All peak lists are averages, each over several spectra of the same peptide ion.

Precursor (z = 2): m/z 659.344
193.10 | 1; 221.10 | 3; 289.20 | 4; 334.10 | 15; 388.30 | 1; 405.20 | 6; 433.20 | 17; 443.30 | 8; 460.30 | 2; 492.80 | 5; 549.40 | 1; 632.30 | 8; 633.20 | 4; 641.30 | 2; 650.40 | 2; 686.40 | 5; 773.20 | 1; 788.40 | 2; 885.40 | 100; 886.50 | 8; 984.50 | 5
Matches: {"GYLVPGVGDIGDR": 0.99}
Organism: Schizosaccharomyces pombe
Order not fixed by the main ion series: G1-Y2, G6-V7, G8-D9, I10-R13
Fragment annotation: 193.10 a2; 221.10 b2; 334.10 b3; 405.20 a4; 433.20 b4; 443.30 y9²⁺ or y4-NH3; 460.30 y4; 492.80 y10²⁺; 632.30 y6; 633.20 y6 13C; 650.40 parent-H2O²⁺; 686.40 b7; 788.40 y8; 885.40 y9; 886.50 y9 13C; 984.50 y10

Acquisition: This sample is of Schizosaccharomyces pombe origin. MS2 fragmentation method: CID. MS2 resolution: low (0.5 m/z tolerance).